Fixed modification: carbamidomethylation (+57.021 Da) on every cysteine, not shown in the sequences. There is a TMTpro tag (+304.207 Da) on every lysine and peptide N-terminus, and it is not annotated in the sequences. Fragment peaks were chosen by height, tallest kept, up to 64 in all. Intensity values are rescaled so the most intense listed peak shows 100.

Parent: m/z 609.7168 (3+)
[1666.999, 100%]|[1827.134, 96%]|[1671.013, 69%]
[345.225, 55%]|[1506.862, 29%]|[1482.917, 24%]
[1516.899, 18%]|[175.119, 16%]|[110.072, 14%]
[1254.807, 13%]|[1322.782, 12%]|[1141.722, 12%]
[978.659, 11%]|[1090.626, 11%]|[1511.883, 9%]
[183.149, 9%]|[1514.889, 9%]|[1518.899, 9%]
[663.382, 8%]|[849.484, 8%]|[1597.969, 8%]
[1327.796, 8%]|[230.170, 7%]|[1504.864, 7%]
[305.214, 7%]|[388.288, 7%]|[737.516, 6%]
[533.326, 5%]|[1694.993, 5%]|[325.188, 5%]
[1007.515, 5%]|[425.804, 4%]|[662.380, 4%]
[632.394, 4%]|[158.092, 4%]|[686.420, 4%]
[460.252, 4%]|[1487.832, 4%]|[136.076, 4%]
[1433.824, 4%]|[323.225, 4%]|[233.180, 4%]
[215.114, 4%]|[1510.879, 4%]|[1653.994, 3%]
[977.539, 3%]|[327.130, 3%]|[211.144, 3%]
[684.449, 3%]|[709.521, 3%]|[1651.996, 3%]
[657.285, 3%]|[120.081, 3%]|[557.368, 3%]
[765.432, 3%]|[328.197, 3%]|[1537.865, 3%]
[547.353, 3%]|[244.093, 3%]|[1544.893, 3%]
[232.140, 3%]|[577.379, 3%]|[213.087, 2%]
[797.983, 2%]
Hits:
  KLQYLIDLGR (99%)
Mods: only the fixed ones
Molecular formula: C72[13C]14H145N17[15N]4O21
Calculated monoisotopic mass: 1826.1275 Da
Error: +0.6 ppm
Matched intensity: 42%
Cleavages seen: 9 of 9
Ion assignments: 1827.134: p+; 345.225: y3+; 1482.917: b7+; 175.119: y1+; 1254.807: b5+; 1141.722: b4+; 978.659: b3+; 1090.626: y9+; 849.484: y7+; 305.214: tag ion; 737.516: b1+; 425.804: b2++; 158.092: y1-NH3+; 686.420: y6+; 460.252: y4+; 136.076: imm. Y; 215.114: y2-NH3+; 977.539: y8+; 684.449: b6++; 709.521: a1+; 328.197: y3-NH3+; 232.140: y2+

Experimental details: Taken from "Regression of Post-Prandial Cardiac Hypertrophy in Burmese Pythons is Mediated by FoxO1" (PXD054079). The sample was prepared from Python bivittatus. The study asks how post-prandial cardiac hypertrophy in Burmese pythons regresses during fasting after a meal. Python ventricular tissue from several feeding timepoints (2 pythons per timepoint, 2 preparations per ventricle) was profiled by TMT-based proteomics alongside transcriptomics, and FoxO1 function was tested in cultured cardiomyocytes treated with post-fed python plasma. Sample conditions: material: heart ventricle tissue; mixed: pooled feeding timepoints (TMT multiplex). The enzyme used for digestion was trypsin. Acquisition was done on Q Exactive HF-X. Fragments with a clear isotope pattern were recalculated as singly charged ions.